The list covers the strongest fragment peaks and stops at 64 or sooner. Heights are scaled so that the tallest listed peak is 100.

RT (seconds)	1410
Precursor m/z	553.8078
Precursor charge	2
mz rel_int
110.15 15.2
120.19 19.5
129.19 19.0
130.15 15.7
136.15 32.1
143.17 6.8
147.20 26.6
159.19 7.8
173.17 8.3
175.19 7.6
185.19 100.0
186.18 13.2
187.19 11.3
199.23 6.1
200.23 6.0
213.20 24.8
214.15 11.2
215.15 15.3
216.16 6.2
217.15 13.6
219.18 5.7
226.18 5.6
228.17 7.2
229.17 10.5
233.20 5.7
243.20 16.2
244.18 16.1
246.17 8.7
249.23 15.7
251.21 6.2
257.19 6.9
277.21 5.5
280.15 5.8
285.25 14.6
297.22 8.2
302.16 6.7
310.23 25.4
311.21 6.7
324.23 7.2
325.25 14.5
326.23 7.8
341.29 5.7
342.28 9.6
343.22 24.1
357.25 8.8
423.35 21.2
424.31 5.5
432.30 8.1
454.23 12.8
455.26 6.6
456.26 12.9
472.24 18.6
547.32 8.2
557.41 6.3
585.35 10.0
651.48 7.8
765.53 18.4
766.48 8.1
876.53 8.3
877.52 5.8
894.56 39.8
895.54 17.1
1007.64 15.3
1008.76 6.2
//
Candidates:
1. VLENVELYK: near certain
Molecular formula: C51H83N11O16
Monoisotopic mass: 1105.6019 Da
Precursor mass error: -0.8 ppm
Share of listed intensity explained: 47%
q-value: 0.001
Taxon: Apis mellifera
Peak annotations:
m/z 129.19: y1-18
m/z 136.15: immonium Y
m/z 147.20: y1
m/z 185.19: a2
m/z 213.20: b2
m/z 310.23: y2
m/z 324.23: b3-18
m/z 342.28: b3
m/z 423.35: y3
m/z 424.31: y3 13C
m/z 456.26: b4
m/z 651.48: y5
m/z 765.53: y6
m/z 766.48: y6 13C
m/z 876.53: y7-18
m/z 894.56: y7
m/z 895.54: y7 13C
m/z 1007.64: y8
m/z 1008.76: y8 13C

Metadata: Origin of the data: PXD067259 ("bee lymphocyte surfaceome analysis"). The sample was taken from Apis mellifera. Hemolymph hemocytes pelleted, washed with EDTA-DPBS or EDTA-ABC, cell-surface shaving with trypsin 1 h at 37°C, supernatant further digested 16 h, Omix tip cleanup; nano LC (uPAC column) on Orbitrap Exploris 240, 60 min DDA shotgun. The sample: material: hemocytes; extract: cell-surface tryptic shaving peptides. The enzyme used for digestion was trypsin. For these measurements the instrument was Orbitrap Exploris 240 and fragmentation was done by HCD. Fragment m/z values are accurate only to about 0.5.